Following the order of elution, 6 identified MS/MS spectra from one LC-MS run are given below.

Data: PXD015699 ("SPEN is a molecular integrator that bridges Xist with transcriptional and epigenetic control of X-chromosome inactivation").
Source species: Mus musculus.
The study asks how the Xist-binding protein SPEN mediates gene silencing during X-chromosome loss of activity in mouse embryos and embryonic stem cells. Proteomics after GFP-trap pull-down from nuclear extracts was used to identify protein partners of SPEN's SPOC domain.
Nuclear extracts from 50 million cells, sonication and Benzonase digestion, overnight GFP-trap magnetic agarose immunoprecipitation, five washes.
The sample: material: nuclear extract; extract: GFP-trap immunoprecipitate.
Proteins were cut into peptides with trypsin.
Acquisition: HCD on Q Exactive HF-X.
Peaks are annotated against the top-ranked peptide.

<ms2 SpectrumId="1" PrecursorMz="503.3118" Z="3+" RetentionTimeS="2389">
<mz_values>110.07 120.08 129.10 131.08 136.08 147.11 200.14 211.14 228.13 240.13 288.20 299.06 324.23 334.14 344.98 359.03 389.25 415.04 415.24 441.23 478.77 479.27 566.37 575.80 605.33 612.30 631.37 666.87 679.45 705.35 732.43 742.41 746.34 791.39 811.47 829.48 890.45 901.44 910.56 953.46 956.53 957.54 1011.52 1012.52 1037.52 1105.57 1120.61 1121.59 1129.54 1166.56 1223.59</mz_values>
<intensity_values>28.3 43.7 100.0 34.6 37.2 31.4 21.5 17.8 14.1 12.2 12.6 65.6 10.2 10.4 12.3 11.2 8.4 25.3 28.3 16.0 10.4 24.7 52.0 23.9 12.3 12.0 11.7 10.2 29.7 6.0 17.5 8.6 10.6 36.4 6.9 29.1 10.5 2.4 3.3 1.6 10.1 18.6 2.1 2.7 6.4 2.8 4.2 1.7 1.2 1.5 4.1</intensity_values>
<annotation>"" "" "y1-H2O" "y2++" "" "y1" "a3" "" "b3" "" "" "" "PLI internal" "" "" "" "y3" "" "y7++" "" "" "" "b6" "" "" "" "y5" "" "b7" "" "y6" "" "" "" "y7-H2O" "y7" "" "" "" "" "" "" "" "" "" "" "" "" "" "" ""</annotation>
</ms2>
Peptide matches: {"GGLKPLIPTLEKNK": 0.99}
Cleavages seen: 8 of 13
From protein: Pumilio homolog 3 (Pum3, Q8BKS9)
Organism: Mus musculus
Order not shown by the fragments: G1-L3, K4-L6, L10-E11
Another precursor seems to contribute: VSVGEFVGEGEGKSK, 3+, precursor 503.59. Ions: y6 605.33, y8 791.39, y9 890.45, y12 1223.59

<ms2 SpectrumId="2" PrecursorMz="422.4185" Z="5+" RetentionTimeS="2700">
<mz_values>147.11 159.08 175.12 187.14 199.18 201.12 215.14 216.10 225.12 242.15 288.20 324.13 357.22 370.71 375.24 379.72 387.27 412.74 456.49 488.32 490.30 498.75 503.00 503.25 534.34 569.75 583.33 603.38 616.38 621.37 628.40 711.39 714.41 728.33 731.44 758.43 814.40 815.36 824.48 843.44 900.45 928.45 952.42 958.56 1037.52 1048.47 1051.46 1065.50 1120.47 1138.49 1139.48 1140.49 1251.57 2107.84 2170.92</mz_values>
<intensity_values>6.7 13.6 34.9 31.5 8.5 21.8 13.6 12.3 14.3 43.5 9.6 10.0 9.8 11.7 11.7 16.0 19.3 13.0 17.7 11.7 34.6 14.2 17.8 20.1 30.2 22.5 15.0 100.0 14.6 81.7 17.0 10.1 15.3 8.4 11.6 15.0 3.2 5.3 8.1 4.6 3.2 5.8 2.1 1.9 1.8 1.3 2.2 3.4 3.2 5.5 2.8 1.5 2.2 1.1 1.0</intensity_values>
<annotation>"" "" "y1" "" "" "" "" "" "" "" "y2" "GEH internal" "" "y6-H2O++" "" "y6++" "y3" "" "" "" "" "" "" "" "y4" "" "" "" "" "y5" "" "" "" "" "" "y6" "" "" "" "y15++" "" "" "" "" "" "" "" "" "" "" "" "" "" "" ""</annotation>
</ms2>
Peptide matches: {"VGEHNGGRDLDSLHSFVLR": 0.90}
Cleavages seen: 7 of 18
From protein: Thioredoxin domain-containing protein 5 (Txndc5, Q91W90)
Organism: Mus musculus
Order not shown by the fragments: V1-H4, N5-L13
Another precursor seems to contribute: TNLLLQAHLSR, 3+, precursor 422.58. Ions: b2 216.10, y3 375.24, y5 583.33, y6 711.39, y7 824.48

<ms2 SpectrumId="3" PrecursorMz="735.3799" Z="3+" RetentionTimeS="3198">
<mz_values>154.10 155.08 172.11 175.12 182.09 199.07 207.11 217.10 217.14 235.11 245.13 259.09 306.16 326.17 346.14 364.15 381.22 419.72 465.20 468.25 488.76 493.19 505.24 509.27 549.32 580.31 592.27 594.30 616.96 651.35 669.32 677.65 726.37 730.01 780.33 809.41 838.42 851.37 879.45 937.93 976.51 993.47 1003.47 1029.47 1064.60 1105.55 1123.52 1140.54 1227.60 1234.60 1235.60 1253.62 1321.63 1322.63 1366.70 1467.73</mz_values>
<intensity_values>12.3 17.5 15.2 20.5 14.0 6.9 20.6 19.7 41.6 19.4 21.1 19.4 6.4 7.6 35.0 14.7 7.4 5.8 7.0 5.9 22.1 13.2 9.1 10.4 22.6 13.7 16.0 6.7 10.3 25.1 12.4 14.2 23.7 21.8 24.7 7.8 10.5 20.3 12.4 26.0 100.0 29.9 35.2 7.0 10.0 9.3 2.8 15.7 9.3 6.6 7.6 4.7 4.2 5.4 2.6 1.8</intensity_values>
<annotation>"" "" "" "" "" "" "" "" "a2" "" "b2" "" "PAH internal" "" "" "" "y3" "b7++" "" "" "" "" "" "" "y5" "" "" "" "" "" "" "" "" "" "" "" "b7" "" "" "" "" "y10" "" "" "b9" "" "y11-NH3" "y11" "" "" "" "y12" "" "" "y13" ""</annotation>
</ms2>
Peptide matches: {"MLINQHTLLFGGDTNPAHPK": 0.90}
Cleavages seen: 7 of 19
From protein: [Pyruvate dehydrogenase (acetyl-transferring)] kinase isozyme 3, mitochondrial (Pdk3, Q922H2)
Organism: Mus musculus
Order not shown by the fragments: M1-L2, I3-T7, G11-N15, P16-A17, H18-K20
Another precursor seems to contribute: FSEEPEVAANFTK, 2+, precursor 734.85. Ions: b2 235.11, b3 364.15, y4 509.27, y5 580.31, y6 651.35, y9 976.51, y10 1105.55, y11 1234.60, y12 1321.63

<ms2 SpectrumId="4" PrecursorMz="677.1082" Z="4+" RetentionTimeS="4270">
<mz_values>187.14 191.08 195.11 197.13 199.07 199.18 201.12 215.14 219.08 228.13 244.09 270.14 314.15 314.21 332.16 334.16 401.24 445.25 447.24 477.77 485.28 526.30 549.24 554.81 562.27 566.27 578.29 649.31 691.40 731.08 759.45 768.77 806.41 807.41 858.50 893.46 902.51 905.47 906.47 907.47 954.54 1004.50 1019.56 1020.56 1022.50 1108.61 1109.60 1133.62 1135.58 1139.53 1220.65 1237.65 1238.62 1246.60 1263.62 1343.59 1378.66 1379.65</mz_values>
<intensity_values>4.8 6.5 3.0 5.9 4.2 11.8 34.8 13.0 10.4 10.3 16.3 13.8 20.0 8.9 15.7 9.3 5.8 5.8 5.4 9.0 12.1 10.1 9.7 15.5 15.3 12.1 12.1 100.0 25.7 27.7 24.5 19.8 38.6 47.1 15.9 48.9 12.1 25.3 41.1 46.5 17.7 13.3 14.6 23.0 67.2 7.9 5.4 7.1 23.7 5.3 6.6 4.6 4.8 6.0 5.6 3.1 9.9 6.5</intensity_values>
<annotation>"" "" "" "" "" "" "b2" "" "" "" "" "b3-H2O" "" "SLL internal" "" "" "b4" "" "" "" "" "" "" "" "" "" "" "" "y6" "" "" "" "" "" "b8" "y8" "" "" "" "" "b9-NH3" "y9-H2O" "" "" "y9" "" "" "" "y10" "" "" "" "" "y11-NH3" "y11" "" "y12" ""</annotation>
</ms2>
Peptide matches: {"LSSLLKESLNLEDQIESDSSELKK": 0.90}
Cleavages seen: 9 of 23
From protein: Kinetochore protein Nuf2 (Nuf2, Q99P69)
Organism: Mus musculus
Order not shown by the fragments: L1-S2, S3-L4, L5-S8, L9-E12, S17-D18, S19-K24

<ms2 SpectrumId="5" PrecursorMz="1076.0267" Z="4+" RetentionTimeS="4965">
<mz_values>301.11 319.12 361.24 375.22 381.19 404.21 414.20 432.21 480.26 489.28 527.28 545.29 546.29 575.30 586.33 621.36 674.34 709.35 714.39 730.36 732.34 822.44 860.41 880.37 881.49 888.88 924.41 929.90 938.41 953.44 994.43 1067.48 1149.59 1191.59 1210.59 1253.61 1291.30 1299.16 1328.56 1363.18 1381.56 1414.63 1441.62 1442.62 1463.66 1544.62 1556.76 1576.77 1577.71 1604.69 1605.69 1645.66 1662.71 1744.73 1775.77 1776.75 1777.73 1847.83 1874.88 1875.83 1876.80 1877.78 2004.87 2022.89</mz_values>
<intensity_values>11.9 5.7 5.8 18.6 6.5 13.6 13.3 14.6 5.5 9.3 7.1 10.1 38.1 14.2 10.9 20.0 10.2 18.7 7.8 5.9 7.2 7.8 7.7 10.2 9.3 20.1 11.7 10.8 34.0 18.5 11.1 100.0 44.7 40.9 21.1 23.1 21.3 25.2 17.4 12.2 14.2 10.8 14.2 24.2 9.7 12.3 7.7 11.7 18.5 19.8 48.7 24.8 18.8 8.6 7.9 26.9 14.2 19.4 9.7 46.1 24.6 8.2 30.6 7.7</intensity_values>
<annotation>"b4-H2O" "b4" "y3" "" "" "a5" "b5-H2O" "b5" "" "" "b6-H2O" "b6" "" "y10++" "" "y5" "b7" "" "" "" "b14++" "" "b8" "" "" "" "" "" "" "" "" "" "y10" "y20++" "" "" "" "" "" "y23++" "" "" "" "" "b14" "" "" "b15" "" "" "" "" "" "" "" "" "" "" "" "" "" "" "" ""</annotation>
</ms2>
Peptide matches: {"SSSGLLEWDSKSDALETLGFLNHYQMKNPNGPYPYTLK": 0.90}
Cleavages seen: 11 of 37
From protein: Heterogeneous nuclear ribonucleoprotein L (Hnrnpl, Q8R081)
Organism: Mus musculus
Order not shown by the fragments: S1-G4, D9-A14, E16-L18, G19-N28, P29-Y33, P34-Y35, T36-K38

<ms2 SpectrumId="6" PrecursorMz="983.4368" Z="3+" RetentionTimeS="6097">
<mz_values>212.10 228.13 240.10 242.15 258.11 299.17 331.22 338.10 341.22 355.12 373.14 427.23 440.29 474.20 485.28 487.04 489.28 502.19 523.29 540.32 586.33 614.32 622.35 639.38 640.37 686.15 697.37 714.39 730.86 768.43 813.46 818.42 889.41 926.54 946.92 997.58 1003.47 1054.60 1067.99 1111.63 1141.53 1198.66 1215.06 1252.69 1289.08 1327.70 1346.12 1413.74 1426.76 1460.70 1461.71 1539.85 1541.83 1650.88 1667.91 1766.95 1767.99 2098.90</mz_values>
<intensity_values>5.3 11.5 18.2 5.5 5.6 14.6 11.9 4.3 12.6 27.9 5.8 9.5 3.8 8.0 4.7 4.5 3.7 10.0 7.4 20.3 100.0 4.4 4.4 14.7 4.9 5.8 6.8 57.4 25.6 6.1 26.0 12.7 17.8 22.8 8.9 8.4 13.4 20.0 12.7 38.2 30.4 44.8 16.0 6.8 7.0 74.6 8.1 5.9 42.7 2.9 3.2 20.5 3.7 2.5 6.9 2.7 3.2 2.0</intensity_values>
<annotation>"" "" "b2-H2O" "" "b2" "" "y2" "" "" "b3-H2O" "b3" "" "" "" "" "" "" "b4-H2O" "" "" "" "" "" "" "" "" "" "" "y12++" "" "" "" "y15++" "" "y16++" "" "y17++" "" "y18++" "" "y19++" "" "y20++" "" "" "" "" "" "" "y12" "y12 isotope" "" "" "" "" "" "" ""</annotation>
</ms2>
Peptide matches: {"EQDFFFELDAMDHLQSFIADCDRR": 0.90}
Cleavages seen: 10 of 23
From protein: Putative RNA-binding protein Luc7-like 2 (Luc7l2, Q7TNC4)
Organism: Mus musculus
Order not shown by the fragments: E1-Q2, A10-D12, H13-D22